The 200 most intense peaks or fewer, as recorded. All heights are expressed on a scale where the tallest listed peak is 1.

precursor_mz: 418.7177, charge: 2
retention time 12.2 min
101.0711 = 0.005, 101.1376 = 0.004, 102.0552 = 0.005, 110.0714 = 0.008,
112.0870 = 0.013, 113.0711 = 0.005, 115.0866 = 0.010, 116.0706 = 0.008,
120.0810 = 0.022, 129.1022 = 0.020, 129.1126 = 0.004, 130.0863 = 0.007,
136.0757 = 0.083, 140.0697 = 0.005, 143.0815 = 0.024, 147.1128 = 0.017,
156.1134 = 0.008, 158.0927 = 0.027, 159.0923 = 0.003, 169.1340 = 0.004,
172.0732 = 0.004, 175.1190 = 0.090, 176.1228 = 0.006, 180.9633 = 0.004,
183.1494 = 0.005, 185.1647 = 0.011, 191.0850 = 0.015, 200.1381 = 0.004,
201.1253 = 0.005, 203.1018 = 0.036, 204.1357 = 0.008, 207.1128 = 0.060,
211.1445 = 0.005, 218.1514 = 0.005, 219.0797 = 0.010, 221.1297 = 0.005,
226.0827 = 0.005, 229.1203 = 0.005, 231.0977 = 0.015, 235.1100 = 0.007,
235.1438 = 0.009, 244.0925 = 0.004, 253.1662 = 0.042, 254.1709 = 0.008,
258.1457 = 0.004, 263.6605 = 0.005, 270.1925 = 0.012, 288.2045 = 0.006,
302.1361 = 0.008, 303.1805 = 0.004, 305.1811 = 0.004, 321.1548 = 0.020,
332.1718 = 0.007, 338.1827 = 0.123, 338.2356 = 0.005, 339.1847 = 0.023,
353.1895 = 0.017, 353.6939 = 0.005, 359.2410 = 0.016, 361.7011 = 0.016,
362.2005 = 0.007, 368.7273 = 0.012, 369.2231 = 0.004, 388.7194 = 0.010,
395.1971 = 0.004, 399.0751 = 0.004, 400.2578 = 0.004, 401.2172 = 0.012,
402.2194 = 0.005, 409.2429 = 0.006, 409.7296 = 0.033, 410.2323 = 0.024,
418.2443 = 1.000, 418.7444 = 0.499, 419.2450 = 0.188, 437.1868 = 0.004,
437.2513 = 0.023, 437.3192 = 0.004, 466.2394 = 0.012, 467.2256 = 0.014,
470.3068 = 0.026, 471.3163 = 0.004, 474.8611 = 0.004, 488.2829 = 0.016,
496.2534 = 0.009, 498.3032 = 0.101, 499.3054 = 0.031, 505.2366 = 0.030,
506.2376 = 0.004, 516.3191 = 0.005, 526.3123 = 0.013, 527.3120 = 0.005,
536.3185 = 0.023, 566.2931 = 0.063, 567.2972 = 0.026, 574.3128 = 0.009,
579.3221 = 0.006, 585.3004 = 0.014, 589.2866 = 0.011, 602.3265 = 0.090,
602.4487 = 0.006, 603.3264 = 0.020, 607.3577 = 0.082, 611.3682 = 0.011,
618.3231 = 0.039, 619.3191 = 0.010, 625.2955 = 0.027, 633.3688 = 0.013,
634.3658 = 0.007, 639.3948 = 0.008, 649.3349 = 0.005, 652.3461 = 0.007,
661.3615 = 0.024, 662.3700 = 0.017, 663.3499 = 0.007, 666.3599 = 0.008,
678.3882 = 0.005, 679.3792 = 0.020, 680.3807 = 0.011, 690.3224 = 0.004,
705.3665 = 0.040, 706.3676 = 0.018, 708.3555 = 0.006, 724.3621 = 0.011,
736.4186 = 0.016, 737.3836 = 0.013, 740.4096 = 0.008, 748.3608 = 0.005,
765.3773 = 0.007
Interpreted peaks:
175.12: y_1 +R
288.20: y_2 +I
359.24: y_3 +A
488.28: y_4 +E
602.33: y_5 +N
235.11: b_2 +AY
158.09: y_1-NH3
270.19: y_2-H2O
585.30: y_5-NH3
748.36: y_6-NH3
207.11: a_2
321.15: a_3
102.06: Imm-E
112.09: Imm-R-NH3
129.11: Imm-R
136.08: Imm-Y
176.12: y_1 13C
603.33: y_5 13C
Suggested sequence: AYNEAIR
Certainty: near certain, 99%
Modifications: none
Chemical formula: C36H57N11O12
Theoretical neutral mass: 835.4188 Da
Error: +2.4 ppm
Matched intensity: 13%
Cleavages seen: 5 of 6
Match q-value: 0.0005
Species: Cellulophaga lytica

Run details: Species in the dataset: Cellulophaga lytica and Pseudosulfitobacter pseudonitzschiae. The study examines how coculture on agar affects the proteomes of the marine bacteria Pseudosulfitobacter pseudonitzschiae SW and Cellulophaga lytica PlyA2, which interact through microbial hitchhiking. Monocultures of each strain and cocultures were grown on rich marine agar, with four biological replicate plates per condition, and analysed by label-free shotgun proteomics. Sample conditions: material: cells from agar colonies; medium: RMAR agar (1.2% agar). Digestion enzyme: trypsin. How were the spectra acquired? On Orbitrap Exploris 480, using HCD.